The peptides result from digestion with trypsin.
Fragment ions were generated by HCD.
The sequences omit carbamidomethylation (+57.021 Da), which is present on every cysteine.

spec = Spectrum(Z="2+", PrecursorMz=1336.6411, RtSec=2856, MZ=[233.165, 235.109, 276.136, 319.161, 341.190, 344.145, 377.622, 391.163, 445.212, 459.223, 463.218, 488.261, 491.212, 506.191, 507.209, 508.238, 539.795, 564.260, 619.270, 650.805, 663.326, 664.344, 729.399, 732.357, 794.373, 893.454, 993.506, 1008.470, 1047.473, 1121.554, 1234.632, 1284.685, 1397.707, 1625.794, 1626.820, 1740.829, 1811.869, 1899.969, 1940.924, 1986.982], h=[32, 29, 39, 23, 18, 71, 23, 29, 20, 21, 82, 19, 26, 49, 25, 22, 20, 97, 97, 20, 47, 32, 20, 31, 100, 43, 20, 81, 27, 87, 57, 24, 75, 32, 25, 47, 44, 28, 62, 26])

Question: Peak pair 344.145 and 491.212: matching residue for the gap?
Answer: A difference of 147.067 is observed; it matches phenylalanine (F), residue mass 147.068.

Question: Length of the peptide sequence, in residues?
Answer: 24 residues in total.

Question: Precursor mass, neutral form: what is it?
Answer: From (m/z − 1.00728) × 2 we get 2671.268 Da.

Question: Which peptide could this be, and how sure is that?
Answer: IDDFQIEADDIYIIDVMVTSGDGK - 99%

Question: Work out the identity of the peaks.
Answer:
m/z 276.136: internal FQ
m/z 319.161: y3
m/z 344.145: b3
m/z 391.163: internal DFQ
m/z 445.212: y5-H2O
m/z 463.218: y5
m/z 491.212: b4
m/z 506.191: internal DDFQ
m/z 507.209: internal DDIY
m/z 564.260: y6
m/z 619.270: b5
m/z 663.326: y7
m/z 732.357: b6
m/z 794.373: y8
m/z 893.454: y9
m/z 1008.470: y10
m/z 1047.473: b9
m/z 1121.554: y11
m/z 1234.632: y12
m/z 1397.707: y13
m/z 1625.794: y15
m/z 1740.829: y16
m/z 1811.869: y17
m/z 1940.924: y18

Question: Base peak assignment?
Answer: That peak, m/z 794.373, is y8: the last 8 residues (MVTSGDGK), charge 1+.

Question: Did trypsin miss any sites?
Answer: Zero.

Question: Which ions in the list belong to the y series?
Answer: y3, y5, y6, y7, y8, y9, y10, y11, y12, y13, y15, y16, y17 and y18.